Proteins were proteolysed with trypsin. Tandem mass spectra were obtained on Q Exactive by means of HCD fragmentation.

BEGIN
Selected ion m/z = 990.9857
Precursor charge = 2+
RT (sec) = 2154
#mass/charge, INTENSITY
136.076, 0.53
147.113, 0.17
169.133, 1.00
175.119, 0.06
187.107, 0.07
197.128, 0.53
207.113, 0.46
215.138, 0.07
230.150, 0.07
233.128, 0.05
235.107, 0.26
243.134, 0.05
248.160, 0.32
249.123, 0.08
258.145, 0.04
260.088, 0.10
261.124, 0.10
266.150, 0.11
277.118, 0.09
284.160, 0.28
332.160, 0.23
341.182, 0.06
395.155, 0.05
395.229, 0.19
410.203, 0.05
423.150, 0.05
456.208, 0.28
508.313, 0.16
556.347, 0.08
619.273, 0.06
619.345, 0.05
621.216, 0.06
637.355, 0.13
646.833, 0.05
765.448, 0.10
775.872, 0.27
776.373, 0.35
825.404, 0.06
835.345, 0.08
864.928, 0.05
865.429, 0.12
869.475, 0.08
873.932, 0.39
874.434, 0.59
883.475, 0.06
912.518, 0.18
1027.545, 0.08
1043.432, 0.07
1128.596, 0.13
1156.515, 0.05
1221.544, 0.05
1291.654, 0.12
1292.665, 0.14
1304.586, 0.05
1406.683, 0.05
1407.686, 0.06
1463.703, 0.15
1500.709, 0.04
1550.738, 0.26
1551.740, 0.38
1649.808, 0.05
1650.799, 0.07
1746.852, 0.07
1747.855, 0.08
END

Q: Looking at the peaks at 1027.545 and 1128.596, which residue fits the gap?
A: A difference of 101.051 is observed; it matches threonine (T), residue mass 101.048.

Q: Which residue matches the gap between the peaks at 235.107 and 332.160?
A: Taking the difference yields 97.053, in agreement with proline (P), residue mass 97.053.

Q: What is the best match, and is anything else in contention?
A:
* AYPVSGDYTDFKELFTK (confident)

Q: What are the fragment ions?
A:
* 136.076 = imm Y
* 147.113 = y1
* 169.133 = int(PV-CO)
* 187.107 = int(VS)
* 197.128 = int(PV)
* 207.113 = a2
* 215.138 = int(EL-CO)
* 230.150 = y2-H2O
* 233.128 = int(YP-CO)
* 235.107 = b2
* 243.134 = int(EL)
* 248.160 = y2
* 249.123 = int(FT)
* 258.145 = int(KE)
* 260.088 = int(SGD)
* 261.124 = int(YP)
* 266.150 = int(PVS-H2O)
* 284.160 = int(PVS)
* 332.160 = b3
* 341.182 = int(PVSG)
* 395.229 = y3
* 423.150 = int(SGDY)
* 456.208 = int(PVSGD)
* 508.313 = y4
* 619.273 = int(PVSGDY)
* 619.345 = y5-H2O
* 637.355 = y5
* 765.448 = y6
* 775.872 = y13(2+)
* 776.373 = y13(2+) isotope
* 825.404 = y14(2+)
* 864.928 = y15-H2O(2+)
* 873.932 = y15(2+)
* 874.434 = y15(2+) isotope
* 912.518 = y7
* 1027.545 = y8
* 1128.596 = y9
* 1291.654 = y10
* 1292.665 = y10 isotope
* 1406.683 = y11
* 1407.686 = y11 isotope
* 1463.703 = y12
* 1550.738 = y13
* 1551.740 = y13 isotope
* 1649.808 = y14
* 1650.799 = y14 isotope
* 1746.852 = y15
* 1747.855 = y15 isotope

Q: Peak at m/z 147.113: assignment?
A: m/z 147.113, ion y1, the last residue (K), charge 1+.

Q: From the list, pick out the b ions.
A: b2 and b3.

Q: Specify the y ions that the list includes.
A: y1, y2, y3, y4, y5, y6, y7, y8, y9, y10, y11, y12, y13, y14 and y15.

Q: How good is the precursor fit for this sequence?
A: Error in ppm: +2.6 (calculated m/z 990.9831).